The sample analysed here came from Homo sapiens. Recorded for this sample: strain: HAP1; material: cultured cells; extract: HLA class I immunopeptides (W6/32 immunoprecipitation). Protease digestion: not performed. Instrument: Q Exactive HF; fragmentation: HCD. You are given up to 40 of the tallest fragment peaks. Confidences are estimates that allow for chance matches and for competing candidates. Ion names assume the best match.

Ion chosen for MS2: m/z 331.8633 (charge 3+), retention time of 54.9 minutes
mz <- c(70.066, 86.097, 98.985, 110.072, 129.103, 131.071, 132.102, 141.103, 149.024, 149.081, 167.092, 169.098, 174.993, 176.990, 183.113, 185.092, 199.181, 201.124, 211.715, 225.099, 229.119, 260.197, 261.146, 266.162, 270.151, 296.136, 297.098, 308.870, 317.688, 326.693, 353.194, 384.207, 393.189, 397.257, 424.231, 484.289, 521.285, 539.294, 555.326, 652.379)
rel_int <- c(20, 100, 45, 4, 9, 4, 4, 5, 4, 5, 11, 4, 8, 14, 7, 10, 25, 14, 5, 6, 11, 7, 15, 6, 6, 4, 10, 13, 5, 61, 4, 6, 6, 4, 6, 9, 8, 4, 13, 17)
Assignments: 132.10: y1+ +L; 260.20: y2+ +K; 397.26: y3+ +H; 484.29: y4+ +S; 555.33: y5+ +A; 652.38: y6+ +P; 326.69: y6++; 384.21: y7++ +D; 317.69: y6-H2O++; 199.18: a2+; 141.10: int(PA-CO); 169.10: int(PA); 201.12: int(LD-CO); 225.10: int(SH); 229.12: int(LD); 266.16: int(HK); 296.14: int(ASH); 353.19: int(SHK); 393.19: int(PASH); 424.23: int(ASHK); 521.29: int(PASHK); 70.07: immonium P; 86.10: immonium L/I; 110.07: immonium H
Matches:
#1 LLDPASHKL (99%)
PTMs: none | Theoretical neutral mass: 992.5655 Da | Error: +2.6 ppm | Share of listed intensity explained: 67% | Cleavages seen: 7 of 8 | From protein: Microtubule-associated protein 1S (MAP1S, Q66K74) | Protein positions: 106-114 | Protein's organism: Homo sapiens | Precursor neutral mass: 992.568 Da | Order taken from the database: none